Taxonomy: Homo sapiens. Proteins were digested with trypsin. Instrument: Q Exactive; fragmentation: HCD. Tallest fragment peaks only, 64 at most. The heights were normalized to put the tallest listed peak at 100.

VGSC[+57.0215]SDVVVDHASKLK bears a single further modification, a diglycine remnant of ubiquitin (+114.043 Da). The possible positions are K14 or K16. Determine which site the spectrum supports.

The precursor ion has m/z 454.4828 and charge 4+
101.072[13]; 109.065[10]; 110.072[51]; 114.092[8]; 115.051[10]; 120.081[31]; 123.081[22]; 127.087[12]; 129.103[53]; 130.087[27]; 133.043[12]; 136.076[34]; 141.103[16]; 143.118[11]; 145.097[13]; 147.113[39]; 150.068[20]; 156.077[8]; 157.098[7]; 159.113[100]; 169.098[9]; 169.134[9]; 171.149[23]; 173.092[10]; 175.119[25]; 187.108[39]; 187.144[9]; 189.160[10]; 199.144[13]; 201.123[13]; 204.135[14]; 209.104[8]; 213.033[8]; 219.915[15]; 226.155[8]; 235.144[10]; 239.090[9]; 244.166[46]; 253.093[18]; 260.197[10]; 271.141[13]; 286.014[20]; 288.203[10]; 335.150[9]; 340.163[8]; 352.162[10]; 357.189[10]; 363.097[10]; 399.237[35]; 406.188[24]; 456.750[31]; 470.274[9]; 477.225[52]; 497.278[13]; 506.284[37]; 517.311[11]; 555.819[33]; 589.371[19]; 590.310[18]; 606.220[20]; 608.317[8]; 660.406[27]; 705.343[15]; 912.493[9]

The assignment to K14 agrees with y(1) at 147.113 and y(2) at 260.197, while the assignment to K16 does not. The modification is placed on K14, which gives VGSC[+57.0215]SDVVVDHASK[+114.0429]LK.

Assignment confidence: 0.99
What each peak is:
ion	m/z
a(2)	129.103
immonium H	110.072
y(1)	147.113
y(8) 2+	506.284
y(6) 2+	399.237
y(9) 2+	555.819
y(7) 2+	456.750
y(5)	660.406
y(1)-NH3	130.087
b(6)	606.220
y(4)	589.371
y(8)-H2O 2+	497.278
immonium C(cam)	133.043
internal C[+57.0215]SD	363.097
internal VDH	352.162
y(2)	260.197
y(7)	912.493
b(2)	157.098